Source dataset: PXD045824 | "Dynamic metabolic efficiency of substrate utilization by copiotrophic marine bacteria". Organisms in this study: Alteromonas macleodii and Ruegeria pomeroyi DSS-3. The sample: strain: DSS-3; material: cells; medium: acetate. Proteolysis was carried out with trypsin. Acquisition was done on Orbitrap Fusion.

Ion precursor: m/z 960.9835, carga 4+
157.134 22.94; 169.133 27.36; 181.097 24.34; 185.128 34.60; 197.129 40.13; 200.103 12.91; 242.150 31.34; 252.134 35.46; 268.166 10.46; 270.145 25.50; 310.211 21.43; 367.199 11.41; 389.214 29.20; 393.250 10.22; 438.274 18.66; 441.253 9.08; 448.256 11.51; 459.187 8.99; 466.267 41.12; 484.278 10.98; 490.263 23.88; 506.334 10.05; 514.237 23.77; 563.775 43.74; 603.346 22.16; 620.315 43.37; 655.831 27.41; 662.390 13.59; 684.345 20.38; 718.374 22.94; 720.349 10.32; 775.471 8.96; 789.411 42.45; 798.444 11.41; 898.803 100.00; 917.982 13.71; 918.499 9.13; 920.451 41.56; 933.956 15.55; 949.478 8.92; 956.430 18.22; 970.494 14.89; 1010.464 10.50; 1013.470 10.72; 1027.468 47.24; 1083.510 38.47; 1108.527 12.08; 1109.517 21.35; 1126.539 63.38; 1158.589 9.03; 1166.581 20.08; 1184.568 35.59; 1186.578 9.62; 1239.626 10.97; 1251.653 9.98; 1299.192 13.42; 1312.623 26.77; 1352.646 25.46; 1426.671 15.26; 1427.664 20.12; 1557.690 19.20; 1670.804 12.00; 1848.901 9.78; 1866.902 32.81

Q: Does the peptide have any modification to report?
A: No reportable modification.

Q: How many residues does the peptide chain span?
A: Its length is 39 residues.

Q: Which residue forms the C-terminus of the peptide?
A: K, lysine.

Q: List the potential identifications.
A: ALEGLDDQNAVLAGAAPTAPVPVLMNGATYMADLTGGQK
Est. probability: 0.99
Other candidates: none

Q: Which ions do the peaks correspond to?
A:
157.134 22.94 [a2]; 169.133 27.36 [int PV-CO]; 181.097 24.34 [none]; 185.128 34.60 [b2]; 197.129 40.13 [int PV]; 200.103 12.91 [int AGA]; 242.150 31.34 [int LAG]; 252.134 35.46 [int APT-H2O]; 268.166 10.46 [int APV]; 270.145 25.50 [int APT]; 310.211 21.43 [int PVL]; 367.199 11.41 [int PTAP]; 389.214 29.20 [y4]; 393.250 10.22 [int PVPV]; 438.274 18.66 [none]; 441.253 9.08 [int PVLM]; 448.256 11.51 [none]; 459.187 8.99 [none]; 466.267 41.12 [b5-H2O]; 484.278 10.98 [b5]; 490.263 23.88 [y5]; 506.334 10.05 [int PVPVL]; 514.237 23.77 [none]; 563.775 43.74 [none]; 603.346 22.16 [y6]; 620.315 43.37 [none]; 655.831 27.41 [none]; 662.390 13.59 [none]; 684.345 20.38 [none]; 718.374 22.94 [y7]; 720.349 10.32 [none]; 775.471 8.96 [none]; 789.411 42.45 [y8]; 798.444 11.41 [none]; 898.803 100.00 [none]; 917.982 13.71 [none]; 918.499 9.13 [none]; 920.451 41.56 [y9]; 933.956 15.55 [y18^2]; 949.478 8.92 [none]; 956.430 18.22 [b9]; 970.494 14.89 [none]; 1010.464 10.50 [none]; 1013.470 10.72 [none]; 1027.468 47.24 [b10]; 1083.510 38.47 [y10]; 1108.527 12.08 [b11-H2O]; 1109.517 21.35 [b11-NH3]; 1126.539 63.38 [b11]; 1158.589 9.03 [none]; 1166.581 20.08 [y23^2]; 1184.568 35.59 [y11]; 1186.578 9.62 [none]; 1239.626 10.97 [b12]; 1251.653 9.98 [none]; 1299.192 13.42 [none]; 1312.623 26.77 [y13]; 1352.646 25.46 [none]; 1426.671 15.26 [y14]; 1427.664 20.12 [y14 M+1]; 1557.690 19.20 [y15]; 1670.804 12.00 [y16]; 1848.901 9.78 [y18-H2O]; 1866.902 32.81 [y18]

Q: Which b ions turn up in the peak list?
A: b2, b5, b9, b10, b11 and b12.

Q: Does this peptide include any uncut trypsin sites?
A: Missed cleavages: none.

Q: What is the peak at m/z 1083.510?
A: The ion observed at m/z 1083.510 is y10. It represents the last 10 residues (YMADLTGGQK), charge 1+.

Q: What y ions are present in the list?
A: y4, y5, y6, y7, y8, y9, y10, y11, y13, y14, y15, y16, y18 and y23.